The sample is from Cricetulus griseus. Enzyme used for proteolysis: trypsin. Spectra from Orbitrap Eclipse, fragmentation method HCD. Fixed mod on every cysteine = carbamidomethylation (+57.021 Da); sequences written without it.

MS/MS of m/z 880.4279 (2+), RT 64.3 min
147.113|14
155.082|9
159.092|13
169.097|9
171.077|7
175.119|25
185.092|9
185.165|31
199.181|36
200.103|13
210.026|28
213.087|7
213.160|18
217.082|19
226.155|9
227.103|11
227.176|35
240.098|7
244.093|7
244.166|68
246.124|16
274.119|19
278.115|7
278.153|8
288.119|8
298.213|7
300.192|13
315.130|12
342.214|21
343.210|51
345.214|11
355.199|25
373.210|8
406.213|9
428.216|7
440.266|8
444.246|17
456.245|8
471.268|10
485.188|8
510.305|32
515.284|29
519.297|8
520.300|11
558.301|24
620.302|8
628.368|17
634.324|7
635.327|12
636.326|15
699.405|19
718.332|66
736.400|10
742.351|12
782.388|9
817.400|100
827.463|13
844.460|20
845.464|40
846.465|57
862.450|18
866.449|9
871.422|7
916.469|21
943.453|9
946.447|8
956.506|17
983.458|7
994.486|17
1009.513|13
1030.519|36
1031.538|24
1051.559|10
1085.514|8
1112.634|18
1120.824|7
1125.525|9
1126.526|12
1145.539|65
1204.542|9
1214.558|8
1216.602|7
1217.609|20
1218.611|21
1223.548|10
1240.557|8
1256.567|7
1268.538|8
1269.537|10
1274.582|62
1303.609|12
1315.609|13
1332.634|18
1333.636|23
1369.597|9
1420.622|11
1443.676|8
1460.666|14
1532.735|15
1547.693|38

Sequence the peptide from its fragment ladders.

The precursor ion at m/z 880.4279 carries charge 2+, so its neutral mass is 1758.841 Da.

y series, C-terminal residue first, counted from water plus a proton (19.018):
y1 175.119: +156.101 = R
y3 343.210: +168.091 = possibly A + P (order not shown)
y4 471.268: +128.058 = Q
y5 558.301: +87.033 = S
y6 718.332: +160.031 = C(+57.02)
y7 817.400: +99.068 = V
y8 916.469: +99.069 = V
y9 1030.519: +114.050 = N
y10 1145.539: +115.020 = D
y11 1274.582: +129.043 = E
y12 1460.666: +186.084 = W
y13 1547.693: +87.027 = S
Delta mass, final y ion to intact peptide (MH+): 212.16 = possibly L/I + V (order not shown)

Starting from a proton (1.007), the b series reads from the N-terminus:
b2 213.160: +212.153 = possibly L/I + V (order not shown)
b3 300.192: +87.032 = S
b? 943.453: +643.261 = a gap that this step does not resolve

These singly charged ions give only part of the sequence: [212.153]SWEDNVVCSQ[168.091]R.

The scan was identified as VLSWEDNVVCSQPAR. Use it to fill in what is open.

212.153 = VL (calculated 212.152)
168.091 = PA (calculated 168.090)
Calculated mass 1758.836 Da; observed 1758.841 Da.

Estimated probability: 99%
Fragment assignments: 175.119 y1 +R, 343.210 y3 +PA, 471.268 y4 +Q, 558.301 y5 +S, 718.332 y6 +C, 817.400 y7 +V, 916.469 y8 +V, 1030.519 y9 +N, 1145.539 y10 +D, 1274.582 y11 +E, 1460.666 y12 +W, 1547.693 y13 +S, 213.160 b2 +VL, 300.192 b3 +S, 943.453 b8, 1256.567 y11-H2O, 185.165 a2, 871.422 precursor-H2O^2+, 428.216 internal DNVV, 159.092 imm(W)